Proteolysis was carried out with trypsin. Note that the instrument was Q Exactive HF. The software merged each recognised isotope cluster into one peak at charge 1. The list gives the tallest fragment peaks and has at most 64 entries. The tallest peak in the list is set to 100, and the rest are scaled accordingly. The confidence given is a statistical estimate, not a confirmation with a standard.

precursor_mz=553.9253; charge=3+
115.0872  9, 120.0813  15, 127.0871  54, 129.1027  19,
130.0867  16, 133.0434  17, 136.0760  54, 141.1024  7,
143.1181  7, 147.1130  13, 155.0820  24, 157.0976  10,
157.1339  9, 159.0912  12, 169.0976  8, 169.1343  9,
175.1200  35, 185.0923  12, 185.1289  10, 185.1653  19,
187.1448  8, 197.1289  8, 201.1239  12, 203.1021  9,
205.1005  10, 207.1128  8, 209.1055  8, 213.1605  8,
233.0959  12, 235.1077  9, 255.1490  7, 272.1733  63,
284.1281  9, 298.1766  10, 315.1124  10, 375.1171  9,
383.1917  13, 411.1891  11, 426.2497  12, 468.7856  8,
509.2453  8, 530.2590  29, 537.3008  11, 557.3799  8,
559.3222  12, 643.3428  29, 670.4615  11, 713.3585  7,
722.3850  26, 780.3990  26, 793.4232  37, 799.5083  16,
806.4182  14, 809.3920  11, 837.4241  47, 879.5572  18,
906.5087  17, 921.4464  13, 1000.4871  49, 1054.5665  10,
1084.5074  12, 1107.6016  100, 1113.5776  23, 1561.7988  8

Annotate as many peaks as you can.
m/z 175.1200: y_1+ +R
m/z 272.1733: y_2+ +P
m/z 530.2590: y_4+ +EE
m/z 643.3428: y_5+ +I
m/z 780.3990: y_6+ +H
m/z 837.4241: y_7+ +G
m/z 1000.4871: y_8+ +Y
m/z 1113.5776: y_9+ +L
m/z 155.0820: b_2+ +GP
m/z 315.1124: b_3+ +C[+57.0215]
m/z 255.1490: y_2-NH3+
m/z 127.0871: a_2+
m/z 509.2453: internal TMLY
m/z 133.0434: immonium C(cam)
m/z 136.0760: immonium Y

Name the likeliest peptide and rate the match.
  GPC[+57.0215]TMLYGHIEEPR	0.99